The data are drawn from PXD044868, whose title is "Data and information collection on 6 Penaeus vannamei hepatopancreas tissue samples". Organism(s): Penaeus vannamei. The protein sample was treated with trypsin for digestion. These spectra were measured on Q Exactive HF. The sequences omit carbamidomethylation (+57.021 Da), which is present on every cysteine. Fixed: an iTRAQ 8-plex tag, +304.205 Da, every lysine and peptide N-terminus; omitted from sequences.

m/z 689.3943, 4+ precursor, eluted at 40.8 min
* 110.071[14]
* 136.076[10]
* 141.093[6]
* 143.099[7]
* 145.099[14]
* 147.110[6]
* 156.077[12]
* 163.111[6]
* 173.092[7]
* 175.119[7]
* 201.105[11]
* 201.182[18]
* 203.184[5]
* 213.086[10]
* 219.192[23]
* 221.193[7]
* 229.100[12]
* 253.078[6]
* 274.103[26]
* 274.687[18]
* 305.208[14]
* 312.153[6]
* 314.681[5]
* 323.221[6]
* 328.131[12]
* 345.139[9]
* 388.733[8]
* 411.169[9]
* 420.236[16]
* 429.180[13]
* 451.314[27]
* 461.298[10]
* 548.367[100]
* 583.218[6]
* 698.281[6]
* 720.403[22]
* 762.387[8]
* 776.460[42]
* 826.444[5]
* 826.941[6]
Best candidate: N(+0.98)MVDELKPDVITQNPK
Certainty: low
Measured neutral mass: 2753.548 Da
Peak labels: 274.687 -> y2^2+ | 305.208 -> whole tag | 312.153 -> int PDV | 420.236 -> b1 | 451.314 -> y1 | 548.367 -> y2 | 720.403 -> b7^2+ | 826.444 -> b9^2+ | 826.941 -> b9^2+ M+1